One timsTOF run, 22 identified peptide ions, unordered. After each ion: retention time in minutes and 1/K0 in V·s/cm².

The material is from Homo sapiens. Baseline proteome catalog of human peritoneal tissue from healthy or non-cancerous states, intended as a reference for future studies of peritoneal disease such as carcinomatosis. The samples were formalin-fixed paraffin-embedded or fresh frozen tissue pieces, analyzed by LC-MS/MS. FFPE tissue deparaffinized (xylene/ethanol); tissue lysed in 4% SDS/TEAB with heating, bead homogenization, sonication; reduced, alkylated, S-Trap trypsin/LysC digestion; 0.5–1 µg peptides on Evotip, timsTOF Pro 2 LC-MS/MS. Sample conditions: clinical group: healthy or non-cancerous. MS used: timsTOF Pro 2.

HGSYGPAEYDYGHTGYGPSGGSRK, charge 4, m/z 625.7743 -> 1/K0 0.901, RT 16.5 min
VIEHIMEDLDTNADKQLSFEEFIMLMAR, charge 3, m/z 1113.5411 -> 1/K0 1.105, RT 85.9 min
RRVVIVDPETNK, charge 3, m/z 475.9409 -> 1/K0 0.784, RT 10.0 min
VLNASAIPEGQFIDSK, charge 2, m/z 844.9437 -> 1/K0 1.096, RT 50.9 min
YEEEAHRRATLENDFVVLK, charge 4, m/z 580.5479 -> 1/K0 0.822, RT 34.4 min
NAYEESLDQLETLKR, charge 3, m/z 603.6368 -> 1/K0 0.848, RT 52.1 min
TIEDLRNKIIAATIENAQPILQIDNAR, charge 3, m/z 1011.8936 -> 1/K0 1.062, RT 82.1 min
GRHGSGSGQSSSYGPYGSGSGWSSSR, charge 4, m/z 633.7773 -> 1/K0 0.889, RT 16.1 min
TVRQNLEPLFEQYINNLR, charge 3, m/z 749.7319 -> 1/K0 0.897, RT 73.1 min
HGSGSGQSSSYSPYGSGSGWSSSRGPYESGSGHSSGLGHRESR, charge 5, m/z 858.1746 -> 1/K0 1.051, RT 18.0 min
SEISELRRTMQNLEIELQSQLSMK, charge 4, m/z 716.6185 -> 1/K0 0.901, RT 85.9 min
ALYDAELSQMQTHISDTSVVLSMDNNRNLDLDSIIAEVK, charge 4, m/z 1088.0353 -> 1/K0 1.015, RT 82.9 min
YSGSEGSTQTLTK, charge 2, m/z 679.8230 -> 1/K0 0.893, RT 9.0 min
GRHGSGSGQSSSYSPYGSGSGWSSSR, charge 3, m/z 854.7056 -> 1/K0 0.929, RT 15.6 min
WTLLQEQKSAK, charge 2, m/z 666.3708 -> 1/K0 0.975, RT 27.6 min
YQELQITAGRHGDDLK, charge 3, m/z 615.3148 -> 1/K0 0.872, RT 22.1 min
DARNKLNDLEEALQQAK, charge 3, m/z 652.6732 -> 1/K0 0.857, RT 53.5 min
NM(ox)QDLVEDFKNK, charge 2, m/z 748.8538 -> 1/K0 1.031, RT 28.5 min
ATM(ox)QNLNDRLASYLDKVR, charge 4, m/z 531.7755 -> 1/K0 0.805, RT 52.7 min
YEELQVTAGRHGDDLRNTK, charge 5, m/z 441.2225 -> 1/K0 0.779, RT 16.5 min
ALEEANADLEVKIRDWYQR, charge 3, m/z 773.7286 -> 1/K0 0.987, RT 58.3 min
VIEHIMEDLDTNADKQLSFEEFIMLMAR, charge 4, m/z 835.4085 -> 1/K0 0.932, RT 85.9 min